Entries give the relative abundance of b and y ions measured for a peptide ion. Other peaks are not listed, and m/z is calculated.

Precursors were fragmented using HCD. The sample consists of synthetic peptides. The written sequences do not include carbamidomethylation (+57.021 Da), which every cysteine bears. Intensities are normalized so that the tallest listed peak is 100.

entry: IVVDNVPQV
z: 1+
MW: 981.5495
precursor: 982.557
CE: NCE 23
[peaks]
- 312.228=1 b3
- 343.198=73 y3
- 427.255=2 b4
- 442.266=3 y4
- 541.298=37 b5
- 556.309=1 y5
- 640.366=100 b6
- 671.336=1 y6
- 737.419=2 b7
- 770.404=2 y7
- 865.478=3 b8
$$$$

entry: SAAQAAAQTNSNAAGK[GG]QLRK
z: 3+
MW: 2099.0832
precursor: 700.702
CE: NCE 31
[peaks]
- 159.076=18 b2
- 230.114=13 b3
- 358.172=7 b4
- 429.209=9 b5
- 500.246=4 b6
- 571.283=4 b7
- 650.858=5 y11^2+
- 701.381=100 y12^2+
- 765.411=20 y13^2+
- 800.929=47 y14^2+
- 836.448=70 y15^2+
- 843.516=8 y6
- 871.966=78 y16^2+
- 914.553=9 y7
- 935.996=17 y17^2+
- 971.514=14 y18^2+
$$$$

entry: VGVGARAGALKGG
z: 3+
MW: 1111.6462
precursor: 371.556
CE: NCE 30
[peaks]
- 133.061=17 y2
- 157.097=50 b2
- 256.166=2 b3
- 261.156=64 y3
- 313.187=2 b4
- 374.240=5 y4
- 400.741=5 y9^2+
- 429.251=65 y10^2+
- 445.277=2 y5
- 478.785=28 y11^2+
- 502.298=3 y6
- 507.296=100 y12^2+
- 540.325=3 b6
- 573.336=2 y7
- 729.437=2 y8
- 739.421=1 b9
- 800.474=2 y9
- 857.495=23 y10
$$$$

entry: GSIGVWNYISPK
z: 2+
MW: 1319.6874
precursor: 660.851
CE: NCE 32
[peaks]
- 145.061=5 b2
- 147.113=9 y1
- 244.166=38 y2
- 258.145=7 b3
- 315.166=34 b4
- 331.198=72 y3
- 414.235=5 b5
- 444.282=14 y4
- 454.237=3 y7^2+
- 600.314=2 b6
- 607.345=18 y5
- 721.388=33 y6
- 877.420=1 b8
- 907.467=100 y7
- 1006.536=17 y8
- 1063.557=66 y9
- 1176.641=2 y10
$$$$

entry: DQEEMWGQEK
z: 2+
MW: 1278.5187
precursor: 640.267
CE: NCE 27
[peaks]
- 147.113=8 y1
- 244.093=91 b2
- 276.155=13 y2
- 373.135=29 b3
- 389.681=1 y6^2+
- 404.214=5 y3
- 461.235=75 y4
- 502.178=23 b4
- 582.753=2 y9^2+
- 633.218=8 b5
- 647.315=69 y5
- 778.355=57 y6
- 819.298=6 b6
- 876.319=2 b7
- 907.398=62 y7
- 1004.378=1 b8
- 1036.440=100 y8
$$$$

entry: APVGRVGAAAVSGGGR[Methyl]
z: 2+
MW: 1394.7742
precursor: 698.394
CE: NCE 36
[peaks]
- 169.097=52 b2
- 189.135=31 y1
- 268.166=8 b3
- 325.187=6 b4
- 360.199=9 y4
- 390.230=6 b9^2+
- 447.231=22 y5
- 481.288=34 b5
- 536.305=6 y12^2+
- 546.299=11 y6
- 564.815=8 y13^2+
- 617.337=19 y7
- 662.876=8 y15^2+
- 688.374=23 y8
- 759.411=8 y9
- 779.452=20 b9
- 816.432=100 y10
- 850.489=28 b10
- 915.501=74 y11
- 949.558=30 b11
- 1093.611=8 b13
- 1150.633=8 b14
- 1207.654=51 b15
$$$$